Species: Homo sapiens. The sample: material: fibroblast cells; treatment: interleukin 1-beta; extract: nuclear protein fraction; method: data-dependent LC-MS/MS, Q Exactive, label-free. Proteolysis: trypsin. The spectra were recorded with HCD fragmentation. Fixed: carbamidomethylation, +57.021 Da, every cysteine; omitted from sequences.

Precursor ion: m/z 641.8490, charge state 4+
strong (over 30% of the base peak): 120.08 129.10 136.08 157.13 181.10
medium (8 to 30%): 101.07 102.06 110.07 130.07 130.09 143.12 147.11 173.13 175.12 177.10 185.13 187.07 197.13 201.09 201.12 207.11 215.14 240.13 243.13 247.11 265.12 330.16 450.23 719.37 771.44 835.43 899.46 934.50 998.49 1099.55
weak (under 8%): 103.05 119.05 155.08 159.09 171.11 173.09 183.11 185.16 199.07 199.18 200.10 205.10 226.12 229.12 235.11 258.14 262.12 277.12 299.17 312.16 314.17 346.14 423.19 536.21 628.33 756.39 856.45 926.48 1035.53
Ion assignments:
ion	m/z
y1	147.11
y3	423.19
y7	835.43
y8	998.49
y9	1099.55
y13^2+	756.39
b2	185.13
y1-H2O	129.10
y1-NH3	130.09
y2-H2O	258.14
y8-CH4SO	934.50
a2	157.13
int. VAQ	299.17
int. IEA	314.17
immonium Q	101.07
immonium E	102.06
immonium Y	136.08
Top hit: ALIEAEKVAQVAEITYGQKVM(ox)EK (0.90)
Calculated mass: 2563.3567 Da | Share of listed intensity explained: 37% | Backbone bonds with an ion: 7 of 22 | Taxon: Homo sapiens | Observed mass: 2563.367 Da